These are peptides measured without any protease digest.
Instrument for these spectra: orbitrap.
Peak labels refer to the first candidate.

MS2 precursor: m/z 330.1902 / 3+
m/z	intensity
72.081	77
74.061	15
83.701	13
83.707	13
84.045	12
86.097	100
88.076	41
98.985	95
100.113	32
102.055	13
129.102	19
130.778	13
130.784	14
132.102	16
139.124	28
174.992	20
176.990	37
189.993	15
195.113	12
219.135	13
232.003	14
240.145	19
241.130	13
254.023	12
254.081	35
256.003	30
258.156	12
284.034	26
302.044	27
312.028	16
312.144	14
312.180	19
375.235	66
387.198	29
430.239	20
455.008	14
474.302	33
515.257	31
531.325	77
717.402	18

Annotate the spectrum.
132.102 [y1] | 219.135 [y2] | 375.235 [y3] | 474.302 [y4] | 531.325 [y5] | 258.156 [b2] | 387.198 [b3] | 515.257 [b5] | 240.145 [b2-H2O] | 241.130 [b2-NH3] | 74.061 [a1] | 72.081 [immonium V] | 84.045 [immonium E-H2O] | 86.097 [immonium L/I] | 102.055 [immonium E]

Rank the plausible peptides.
TREAGVRSL (prob. 99%)

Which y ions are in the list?
y1, y2, y3, y4 and y5.

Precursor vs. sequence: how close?
Referenced to the computed m/z of 330.1893, the error is +2.7 ppm.

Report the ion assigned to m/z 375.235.
The m/z 375.235 peak is y3, meaning the last 3 residues (RSL), charge 1+.